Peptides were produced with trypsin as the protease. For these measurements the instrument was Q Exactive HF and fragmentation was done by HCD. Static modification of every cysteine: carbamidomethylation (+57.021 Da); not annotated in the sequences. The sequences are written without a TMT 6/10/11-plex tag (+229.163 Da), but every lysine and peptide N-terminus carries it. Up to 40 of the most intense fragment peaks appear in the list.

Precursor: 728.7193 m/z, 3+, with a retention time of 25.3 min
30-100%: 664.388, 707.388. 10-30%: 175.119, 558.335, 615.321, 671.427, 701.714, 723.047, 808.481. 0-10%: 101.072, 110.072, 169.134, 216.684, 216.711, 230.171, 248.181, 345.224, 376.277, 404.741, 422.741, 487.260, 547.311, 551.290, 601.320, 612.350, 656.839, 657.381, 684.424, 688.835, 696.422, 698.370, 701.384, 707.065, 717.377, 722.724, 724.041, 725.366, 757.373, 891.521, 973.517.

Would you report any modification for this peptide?
Yes, as follows: oxidation on M9.

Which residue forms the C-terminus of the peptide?
R, arginine.

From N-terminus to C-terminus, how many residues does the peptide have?
The peptide is 16 residues long.

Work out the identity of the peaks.
| m/z | ion |
|---|---|
| 175.119 | y1 +R |
| 345.224 | y3 +GL |
| 558.335 | y5 +NV |
| 671.427 | y6 +L |
| 808.481 | y7 +H |
| 404.741 | y7²⁺ |
| 422.741 | b5²⁺ |
| 973.517 | b6 +E |
| 487.260 | b6²⁺ |
| 551.290 | b7²⁺ +Q |
| 615.321 | b8²⁺ +Q |
| 688.835 | b9²⁺ +M(+15.99) |
| 757.373 | b10²⁺ +H |
| 891.521 | y8-CH4SO |
| 707.388 | prec-CH4SO³⁺ |
| 722.724 | prec-H2O³⁺ |
| 723.047 | prec-NH3³⁺ |
| 101.072 | Imm-Q |
| 110.072 | Imm-H |
| 230.171 | intact tag |

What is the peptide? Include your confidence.
RSELEEQQM(+15.99)HLNVGLR
Match probability: 99%

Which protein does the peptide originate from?
Cytoplasmic dynein 1 heavy chain 1 (Dync1h1, P38650), residues 3189 to 3204 (not unique: other genes encoding it, 1).

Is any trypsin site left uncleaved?
1: after R1.

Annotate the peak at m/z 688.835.
Ion: b9²⁺. m/z: 688.835. Corresponds to the first 9 residues (RSELEEQQM), charge 2+.